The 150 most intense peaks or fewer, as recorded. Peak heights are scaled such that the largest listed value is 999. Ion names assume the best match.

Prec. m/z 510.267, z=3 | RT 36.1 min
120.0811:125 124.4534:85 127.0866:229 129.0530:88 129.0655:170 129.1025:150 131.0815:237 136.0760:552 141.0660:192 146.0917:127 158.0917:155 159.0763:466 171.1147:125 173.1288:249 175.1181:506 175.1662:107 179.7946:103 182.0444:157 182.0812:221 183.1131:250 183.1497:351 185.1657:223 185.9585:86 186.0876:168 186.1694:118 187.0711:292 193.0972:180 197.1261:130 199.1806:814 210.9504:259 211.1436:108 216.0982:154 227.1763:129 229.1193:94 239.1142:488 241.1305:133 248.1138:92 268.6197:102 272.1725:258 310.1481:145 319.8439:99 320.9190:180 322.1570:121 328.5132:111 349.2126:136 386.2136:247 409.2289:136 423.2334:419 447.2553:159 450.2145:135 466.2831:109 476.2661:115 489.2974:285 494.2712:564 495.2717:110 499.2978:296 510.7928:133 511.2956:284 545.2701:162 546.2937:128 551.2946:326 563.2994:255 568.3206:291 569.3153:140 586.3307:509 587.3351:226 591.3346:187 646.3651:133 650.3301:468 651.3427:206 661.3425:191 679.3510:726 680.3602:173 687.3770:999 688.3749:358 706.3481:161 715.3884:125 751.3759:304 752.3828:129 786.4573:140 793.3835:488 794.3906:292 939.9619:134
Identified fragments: {"175.1181": "y(1) +R", "322.1570": "y(2) +M[Oxidation]", "450.2145": "y(3) +Q", "563.2994": "y(4) +L", "650.3301": "y(5) +S", "751.3759": "y(6) +T", "239.1142": "b(2) +HT", "310.1481": "b(3) +A", "423.2334": "b(4) +I", "494.2712": "b(5) +A", "551.2946": "b(6) +G", "679.3510": "b(7) +Q", "158.0917": "y(1)-NH3", "386.2136": "y(3)-CH4SO", "499.2978": "y(4)-CH4SO", "586.3307": "y(5)-CH4SO", "687.3770": "y(6)-CH4SO", "545.2701": "y(10)-NH3++", "476.2661": "b(5)-H2O", "661.3425": "b(7)-H2O", "495.2717": "b(5) isotope", "587.3351": "y(5)-CH4SO isotope", "680.3602": "b(7) isotope", "688.3749": "y(6)-CH4SO isotope", "752.3828": "y(6) isotope"}
Likeliest peptide: HTAIAGQVTSLQM[Oxidation]R [99%]
Calculated mass: 1527.7828 Da; Share of listed intensity explained: 42%; Backbone bonds with an ion: 12 of 13; Precursor neutral mass: 1527.779 Da

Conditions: Digested with trypsin.